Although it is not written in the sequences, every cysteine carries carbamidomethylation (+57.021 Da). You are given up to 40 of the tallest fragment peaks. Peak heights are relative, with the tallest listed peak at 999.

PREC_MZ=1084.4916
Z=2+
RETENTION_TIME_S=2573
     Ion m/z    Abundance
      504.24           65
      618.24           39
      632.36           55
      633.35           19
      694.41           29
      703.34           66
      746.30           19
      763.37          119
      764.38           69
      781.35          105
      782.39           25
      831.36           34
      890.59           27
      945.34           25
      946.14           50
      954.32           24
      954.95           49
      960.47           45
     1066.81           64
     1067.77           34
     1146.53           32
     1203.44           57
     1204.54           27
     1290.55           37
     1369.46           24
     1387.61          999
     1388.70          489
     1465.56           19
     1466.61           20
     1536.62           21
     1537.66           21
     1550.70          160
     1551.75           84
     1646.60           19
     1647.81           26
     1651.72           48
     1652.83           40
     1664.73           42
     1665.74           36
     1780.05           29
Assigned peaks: 504.24: y3 +YCR[Label:13C(6)], 632.36: y4 +Q, 703.34: y5 +A, 831.36: y6 +Q, 960.47: y7 +E, 1146.53: y9 +GE, 1203.44: y10 +G, 1290.55: y11 +S, 1387.61: y12 +P, 694.41: y12²⁺, 1550.70: y13 +Y, 1651.72: y14 +T, 890.59: y15²⁺ +Q, 618.24: b5, 781.35: b6 +Y, 1465.56: b13, 1536.62: b14 +A, 1664.73: b15 +Q, 763.37: b6-H2O, 1647.81: b15-NH3, 633.35: y4 isotope, 782.39: b6 isotope, 1204.54: y10 isotope, 1388.70: y12 isotope, 1466.61: b13 isotope, 1537.66: b14 isotope, 1551.75: y13 isotope, 1652.83: y14 isotope, 1665.74: b15 isotope
Suggested sequence: FIQQTYPSGGEEQAQYCR[Label:13C(6)], probability 99%
Modified residues: a heavy SILAC label on R18
Theoretical neutral mass: 2166.9736 Da
Precursor mass error: -2.3 ppm
Matched intensity: 87%
Backbone bonds with an ion: 12 of 17
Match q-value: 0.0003
From protein: Programmed cell death 6-interacting protein (Pdcd6ip, Q9WU78)
Location: 24-41
Observed mass: 2166.969 Da

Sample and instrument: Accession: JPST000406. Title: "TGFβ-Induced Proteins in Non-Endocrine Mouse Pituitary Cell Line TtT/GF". Sample species: Mus musculus. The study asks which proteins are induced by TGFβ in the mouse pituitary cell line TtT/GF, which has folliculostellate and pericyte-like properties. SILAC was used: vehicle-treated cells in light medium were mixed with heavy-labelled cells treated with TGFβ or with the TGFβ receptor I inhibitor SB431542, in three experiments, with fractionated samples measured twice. Experimental condition: strain: TtT/GF; material: cultured cells; silac mix: vehicle (light) and SB431542 TGFβ receptor I inhibitor (heavy); fraction: fraction 4. The sample was digested using trypsin. The measurements were made on LTQ Orbitrap. The fragment scans are low resolution (about ±0.5 m/z).